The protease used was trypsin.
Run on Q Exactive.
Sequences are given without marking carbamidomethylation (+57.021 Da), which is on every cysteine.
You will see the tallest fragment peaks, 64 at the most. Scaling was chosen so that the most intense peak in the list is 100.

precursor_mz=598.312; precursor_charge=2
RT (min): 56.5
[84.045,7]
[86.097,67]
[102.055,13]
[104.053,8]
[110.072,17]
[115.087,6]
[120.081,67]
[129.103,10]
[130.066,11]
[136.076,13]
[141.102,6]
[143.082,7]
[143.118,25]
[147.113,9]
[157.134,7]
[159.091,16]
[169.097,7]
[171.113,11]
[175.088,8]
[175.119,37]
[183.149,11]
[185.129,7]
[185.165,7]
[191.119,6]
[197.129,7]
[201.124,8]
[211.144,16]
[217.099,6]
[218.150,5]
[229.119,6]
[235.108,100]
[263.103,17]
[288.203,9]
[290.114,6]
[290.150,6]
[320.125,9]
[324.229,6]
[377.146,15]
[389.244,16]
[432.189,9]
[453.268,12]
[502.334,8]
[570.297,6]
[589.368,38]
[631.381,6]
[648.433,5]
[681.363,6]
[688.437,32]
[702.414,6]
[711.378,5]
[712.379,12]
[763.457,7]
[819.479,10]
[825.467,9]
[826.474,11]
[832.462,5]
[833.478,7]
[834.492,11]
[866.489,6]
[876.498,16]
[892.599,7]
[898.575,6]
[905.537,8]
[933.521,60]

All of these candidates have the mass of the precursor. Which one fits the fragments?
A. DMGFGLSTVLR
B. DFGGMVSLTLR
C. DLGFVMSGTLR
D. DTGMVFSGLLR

Best fit: B
The matched b and y ions number 3 for A, 11 for B, 4 for C and 2 for D.

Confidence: confident
Marked peaks: 86.097 is imm L/I | 104.053 is imm M | 120.081 is imm F | 175.119 is y1 | 201.124 is int(SL) | 235.108 is a2 | 263.103 is b2 | 288.203 is y2 | 320.125 is b3 | 377.146 is b4 | 502.334 is y4 | 589.368 is y5 | 688.437 is y6 | 819.479 is y7 | 876.498 is y8 | 933.521 is y9